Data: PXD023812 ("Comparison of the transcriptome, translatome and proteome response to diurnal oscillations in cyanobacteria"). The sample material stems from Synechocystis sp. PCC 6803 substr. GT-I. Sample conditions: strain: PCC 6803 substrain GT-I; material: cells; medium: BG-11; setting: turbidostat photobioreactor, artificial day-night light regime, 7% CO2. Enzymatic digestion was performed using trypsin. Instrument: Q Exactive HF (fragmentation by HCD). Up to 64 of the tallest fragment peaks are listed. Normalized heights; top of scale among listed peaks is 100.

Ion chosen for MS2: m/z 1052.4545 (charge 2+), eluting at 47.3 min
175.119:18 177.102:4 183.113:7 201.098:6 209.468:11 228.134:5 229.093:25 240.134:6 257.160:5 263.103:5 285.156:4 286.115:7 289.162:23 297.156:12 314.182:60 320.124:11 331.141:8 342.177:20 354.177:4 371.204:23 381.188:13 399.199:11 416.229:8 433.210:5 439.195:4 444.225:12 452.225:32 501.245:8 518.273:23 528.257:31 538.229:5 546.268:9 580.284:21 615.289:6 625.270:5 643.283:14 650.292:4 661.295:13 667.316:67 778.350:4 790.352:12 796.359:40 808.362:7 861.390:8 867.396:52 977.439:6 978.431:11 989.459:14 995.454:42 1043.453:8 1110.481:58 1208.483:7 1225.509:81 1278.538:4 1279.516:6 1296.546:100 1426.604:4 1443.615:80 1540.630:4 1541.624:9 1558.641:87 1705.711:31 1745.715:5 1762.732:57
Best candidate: GGGGLGFDFADDQAESQYNR
Chance of being right: 99%
Modifications: none
Elemental formula: C89H126N26O34
Theoretical neutral mass: 2102.8930 Da
Mass error: +0.7 ppm
From protein: ATP-dependent Clp protease regulatory subunit (clpC, Q55662)
Location: 668-687
Organism: Synechocystis sp.
Stretches of unproven order: none
Peak assignments:
y1	175.119
y2	289.162
y3	452.225
y4	580.284
y5	667.316
y6	796.359
y7	867.396
y8	995.454
y9	1110.481
y10	1225.509
y11	1296.546
y12	1443.615
y13	1558.641
y14	1705.711
y15	1762.732
b4	229.093
b5	342.177
b6	399.199
b7	546.268
b8	661.295
b9	808.362
y5-NH3	650.292
y6-H2O	778.350
y8-H2O	977.439
y8-NH3	978.431
y10-NH3	1208.483
y11-H2O	1278.538
y11-NH3	1279.516
y13-H2O	1540.630
y13-NH3	1541.624
y15-NH3	1745.715
b6-H2O	381.188
b7-H2O	528.257
b8-H2O	643.283
b9-H2O	790.352
b10-H2O	861.390
a4	201.098
a5	314.182
a6	371.204
a7	518.273
p-H2O²⁺	1043.453
int GGL	228.134
int FD	263.103
int GGGL	285.156
int GFD	320.124
int LGFD	433.210